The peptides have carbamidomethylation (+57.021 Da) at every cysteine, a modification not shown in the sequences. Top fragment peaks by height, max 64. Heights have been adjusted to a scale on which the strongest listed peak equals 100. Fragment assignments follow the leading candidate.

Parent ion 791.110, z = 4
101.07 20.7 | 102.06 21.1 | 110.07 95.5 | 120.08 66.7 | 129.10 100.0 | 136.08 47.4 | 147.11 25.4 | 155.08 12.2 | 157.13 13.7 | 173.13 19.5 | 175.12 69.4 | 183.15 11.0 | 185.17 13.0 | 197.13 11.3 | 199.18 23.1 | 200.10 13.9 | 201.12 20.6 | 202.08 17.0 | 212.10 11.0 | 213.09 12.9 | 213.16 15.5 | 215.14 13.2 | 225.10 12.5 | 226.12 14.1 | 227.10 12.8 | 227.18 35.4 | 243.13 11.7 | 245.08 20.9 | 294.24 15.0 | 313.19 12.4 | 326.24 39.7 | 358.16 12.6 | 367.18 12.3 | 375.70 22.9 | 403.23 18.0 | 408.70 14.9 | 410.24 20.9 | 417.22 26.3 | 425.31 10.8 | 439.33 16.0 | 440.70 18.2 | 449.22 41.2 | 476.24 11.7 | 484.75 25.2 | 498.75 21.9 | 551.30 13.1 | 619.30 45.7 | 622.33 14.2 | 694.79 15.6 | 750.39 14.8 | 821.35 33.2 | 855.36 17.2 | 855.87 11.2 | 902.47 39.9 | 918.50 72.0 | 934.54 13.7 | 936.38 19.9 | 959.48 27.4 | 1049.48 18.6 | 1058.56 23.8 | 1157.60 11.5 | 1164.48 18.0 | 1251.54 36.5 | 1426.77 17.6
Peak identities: 175.12 y1 +R; 403.23 y3 +LD; 619.30 y5 +SE; 821.35 y7 +SD; 936.38 y8 +D; 1049.48 y9 +L; 1164.48 y10 +D; 1251.54 y11 +S; 694.79 y12++ +H; 855.36 y15++ +FSS; 551.30 b5; 622.33 b6 +A; 750.39 b7 +Q; 375.70 b7++; 449.22 b8++ +M[Oxidation]; 498.75 b9++ +V; 226.12 b2-H2O; 227.10 b2-NH3; 367.18 b7-NH3++; 440.70 b8-NH3++; 200.10 AQ internal; 215.14 EL-CO internal; 225.10 SH internal; 243.13 EL internal; 245.08 DE internal; 358.16 DEL internal; 101.07 immonium Q; 102.06 immonium E; 110.07 immonium H; 120.08 immonium F
Interpretation: KDLGHAQM[Oxidation]VVDELFSSHSDLDSDSELDR (fairly high, 90%)
PTMs: oxidation on M8 | Molecular formula: C131H205N37O52S | Calculated monoisotopic mass: 3160.4255 Da | Source protein: Nuclear pore complex protein Nup133 (NUP133, Q8WUM0) | Protein positions: 532-559 | Precursor neutral mass: 3160.411 Da | Order not shown by the fragments: K1-H5, V10-L13, F14-S16, S22-D23, S24-E25, L26-D27

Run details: Biological source: Homo sapiens. Sample conditions: material: peripheral blood mononuclear cells; treatment: inflammatory stimulation; extract: nuclear proteins; method: Q Exactive LC-MS/MS. Digestion was done with trypsin. Frag. method: HCD.